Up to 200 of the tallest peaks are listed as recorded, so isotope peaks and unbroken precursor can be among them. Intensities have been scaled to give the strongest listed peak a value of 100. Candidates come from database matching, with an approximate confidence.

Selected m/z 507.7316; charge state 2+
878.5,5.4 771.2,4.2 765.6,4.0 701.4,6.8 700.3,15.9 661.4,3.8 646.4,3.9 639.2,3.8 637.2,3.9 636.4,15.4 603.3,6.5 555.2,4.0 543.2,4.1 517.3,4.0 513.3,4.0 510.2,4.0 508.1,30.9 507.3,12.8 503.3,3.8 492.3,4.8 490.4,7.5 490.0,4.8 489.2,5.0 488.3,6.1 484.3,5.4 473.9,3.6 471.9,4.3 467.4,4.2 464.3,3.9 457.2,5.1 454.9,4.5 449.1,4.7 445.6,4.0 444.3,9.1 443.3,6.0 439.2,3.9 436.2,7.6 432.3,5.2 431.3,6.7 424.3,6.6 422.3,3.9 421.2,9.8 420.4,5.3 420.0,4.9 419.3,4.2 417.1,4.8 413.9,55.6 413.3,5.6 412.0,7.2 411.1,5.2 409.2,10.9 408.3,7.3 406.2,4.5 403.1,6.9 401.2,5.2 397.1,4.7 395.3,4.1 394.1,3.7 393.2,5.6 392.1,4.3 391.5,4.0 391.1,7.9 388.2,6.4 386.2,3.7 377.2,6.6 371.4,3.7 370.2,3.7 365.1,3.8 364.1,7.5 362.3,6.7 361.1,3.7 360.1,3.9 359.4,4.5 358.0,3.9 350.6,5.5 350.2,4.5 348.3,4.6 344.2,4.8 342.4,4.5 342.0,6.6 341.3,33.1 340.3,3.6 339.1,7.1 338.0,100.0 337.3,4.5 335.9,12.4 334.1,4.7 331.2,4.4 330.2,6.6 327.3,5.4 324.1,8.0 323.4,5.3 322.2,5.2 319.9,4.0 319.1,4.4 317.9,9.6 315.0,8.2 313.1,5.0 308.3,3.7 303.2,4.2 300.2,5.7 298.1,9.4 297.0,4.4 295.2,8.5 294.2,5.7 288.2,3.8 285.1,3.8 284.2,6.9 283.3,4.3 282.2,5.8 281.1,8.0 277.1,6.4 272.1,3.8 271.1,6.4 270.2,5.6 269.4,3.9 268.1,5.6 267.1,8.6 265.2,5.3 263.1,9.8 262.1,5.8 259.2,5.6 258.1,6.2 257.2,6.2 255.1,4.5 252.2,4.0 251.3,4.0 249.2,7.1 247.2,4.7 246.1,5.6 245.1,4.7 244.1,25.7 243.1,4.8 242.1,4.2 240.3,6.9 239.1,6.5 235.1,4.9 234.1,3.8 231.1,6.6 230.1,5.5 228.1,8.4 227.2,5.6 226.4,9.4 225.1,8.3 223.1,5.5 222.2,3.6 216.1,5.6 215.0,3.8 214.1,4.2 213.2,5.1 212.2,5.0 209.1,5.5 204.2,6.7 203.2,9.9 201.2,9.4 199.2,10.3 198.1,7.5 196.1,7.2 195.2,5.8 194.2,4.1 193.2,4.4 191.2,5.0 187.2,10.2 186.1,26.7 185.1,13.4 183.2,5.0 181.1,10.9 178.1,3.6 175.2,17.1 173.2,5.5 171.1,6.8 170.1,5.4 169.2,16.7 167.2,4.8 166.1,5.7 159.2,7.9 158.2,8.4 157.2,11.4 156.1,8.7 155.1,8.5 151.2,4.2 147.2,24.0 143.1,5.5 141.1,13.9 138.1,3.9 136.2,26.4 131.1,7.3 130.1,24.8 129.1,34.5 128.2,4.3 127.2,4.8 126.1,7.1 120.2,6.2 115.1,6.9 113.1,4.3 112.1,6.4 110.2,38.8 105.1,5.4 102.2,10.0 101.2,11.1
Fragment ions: 147.2 y1 +K | 244.1 y2 +P | 341.3 y3 +P | 700.3 y6 +PDM[Oxidation] | 186.1 b2 +AN | 315.0 b3 +E | 129.1 y1-H2O | 324.1 y3-NH3 | 169.2 b2-NH3 | 298.1 b3-NH3 | 701.4 y6 M+1
Leading candidate: ANEPDM[Oxidation]PPK [99%]
Modifications: oxidation on M6; Monoisotopic mass: 1013.4488 Da; Precursor error: -0.1 ppm; Explained intensity: 13%; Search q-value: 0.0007; Protein: Heterogeneous nuclear ribonucleoprotein M isoform X1 (LOC411969, A0A7M7GYP7); Position in protein: 295-303; Organism: Apis mellifera

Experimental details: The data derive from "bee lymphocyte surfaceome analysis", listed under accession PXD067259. The sample under study is from Apis mellifera. The protease used was trypsin. Acquisition details: instrument Orbitrap Exploris 240, fragmentation HCD. The fragment scans are low resolution (about ±0.5 m/z).